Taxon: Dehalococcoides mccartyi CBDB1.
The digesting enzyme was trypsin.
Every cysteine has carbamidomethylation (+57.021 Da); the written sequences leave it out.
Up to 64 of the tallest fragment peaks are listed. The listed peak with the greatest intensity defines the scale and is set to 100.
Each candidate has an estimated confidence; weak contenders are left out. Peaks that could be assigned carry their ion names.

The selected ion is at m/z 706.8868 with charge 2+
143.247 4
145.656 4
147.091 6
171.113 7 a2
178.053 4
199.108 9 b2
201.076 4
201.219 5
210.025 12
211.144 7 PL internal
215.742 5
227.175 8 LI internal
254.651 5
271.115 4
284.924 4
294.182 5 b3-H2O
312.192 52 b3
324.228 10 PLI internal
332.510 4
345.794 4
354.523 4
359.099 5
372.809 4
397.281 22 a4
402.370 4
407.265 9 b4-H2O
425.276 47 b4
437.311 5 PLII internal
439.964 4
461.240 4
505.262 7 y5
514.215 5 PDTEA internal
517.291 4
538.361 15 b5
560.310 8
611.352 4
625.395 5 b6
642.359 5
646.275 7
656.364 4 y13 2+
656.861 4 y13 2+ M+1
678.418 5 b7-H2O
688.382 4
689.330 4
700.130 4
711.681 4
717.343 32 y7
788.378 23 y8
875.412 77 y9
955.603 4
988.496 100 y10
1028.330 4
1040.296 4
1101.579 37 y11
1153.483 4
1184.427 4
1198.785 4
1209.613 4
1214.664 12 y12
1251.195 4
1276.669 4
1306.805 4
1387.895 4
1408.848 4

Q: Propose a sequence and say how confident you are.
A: TPLIISAPDTEAGK (very high)

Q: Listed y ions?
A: y5, y7, y8, y9, y10, y11, y12 and y13.

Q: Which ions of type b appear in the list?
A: b2, b3, b4, b5 and b6.

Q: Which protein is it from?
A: Protein translocase subunit SecA (secA, Q3ZZG5), residues 296 to 309.